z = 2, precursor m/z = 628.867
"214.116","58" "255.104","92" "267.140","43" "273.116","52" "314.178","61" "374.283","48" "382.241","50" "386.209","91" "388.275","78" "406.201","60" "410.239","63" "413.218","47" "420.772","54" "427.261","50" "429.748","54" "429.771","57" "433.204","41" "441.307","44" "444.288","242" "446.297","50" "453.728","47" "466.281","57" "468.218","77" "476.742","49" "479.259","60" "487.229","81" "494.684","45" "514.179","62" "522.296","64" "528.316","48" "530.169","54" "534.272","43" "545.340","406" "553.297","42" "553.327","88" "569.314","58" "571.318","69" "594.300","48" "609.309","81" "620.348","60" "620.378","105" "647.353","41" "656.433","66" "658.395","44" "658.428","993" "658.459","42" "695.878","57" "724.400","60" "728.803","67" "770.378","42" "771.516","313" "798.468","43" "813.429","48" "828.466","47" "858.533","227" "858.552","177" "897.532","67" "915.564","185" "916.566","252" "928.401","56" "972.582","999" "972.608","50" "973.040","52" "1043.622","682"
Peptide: GGVAGGSILTGVLR
Chance of being right: 99%
Other candidates: none in contention
Mods: none; Formula: C54H97N17O17; Calculated monoisotopic mass: 1255.7248 Da; Bonds covered: 8 of 13; Observed mass: 1255.719 Da
Matched peaks: 972.582 is y10; 658.428 is y6; 1043.622 is y11; 545.340 is y5; 771.516 is y7; 444.288 is y4; 858.533 is y8; 915.564 is y9; 468.218 is b7-H2O; 620.348 is prec-NH3²⁺; 214.116 is b3; 429.771 is y8²⁺; 420.772 is y8-H2O²⁺; 427.261 is y4-NH3; 528.316 is y5-NH3

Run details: The material is from Schizosaccharomyces pombe 927. The protein sample was treated with trypsin for digestion. Instrument used: timsTOF Pro.